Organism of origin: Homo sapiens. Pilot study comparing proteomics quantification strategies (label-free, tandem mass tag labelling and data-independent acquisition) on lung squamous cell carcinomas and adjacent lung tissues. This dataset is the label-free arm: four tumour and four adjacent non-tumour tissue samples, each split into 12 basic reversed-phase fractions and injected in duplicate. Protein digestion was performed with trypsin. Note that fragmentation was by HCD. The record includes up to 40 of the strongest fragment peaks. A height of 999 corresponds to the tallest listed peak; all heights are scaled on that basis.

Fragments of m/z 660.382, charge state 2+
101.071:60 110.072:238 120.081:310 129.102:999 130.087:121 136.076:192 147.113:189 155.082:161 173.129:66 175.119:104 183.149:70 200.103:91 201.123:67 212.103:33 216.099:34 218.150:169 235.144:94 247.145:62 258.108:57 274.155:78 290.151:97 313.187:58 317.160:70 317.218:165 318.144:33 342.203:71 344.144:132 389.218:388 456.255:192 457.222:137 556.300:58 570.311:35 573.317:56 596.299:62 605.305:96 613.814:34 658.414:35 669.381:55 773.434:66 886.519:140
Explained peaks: y1 +K 147.113; y2 +A 218.150; y3 +V 317.218; y6 +DLI 658.414; y7 +D 773.434; y8 +L 886.519; y1-H2O 129.102; y1-NH3 130.087; y2-NH3 201.123; b2-H2O 317.160; b2-NH3 318.144; int DLI 342.203; int LDD 344.144; imm. Y 136.076
Likeliest peptide: (carb)-KYVLDDLIVAK (very strong, 99%)
Modifications: carbamylation on the N-terminus | Calculated monoisotopic mass: 1318.7497 Da | Explained intensity: 47% | Bonds covered: 6 of 10 | Source protein: Exocyst complex component 3 (EXOC3, O60645) | Precursor neutral mass: 1318.749 Da | Order taken from the database: K1-V3, D6-I8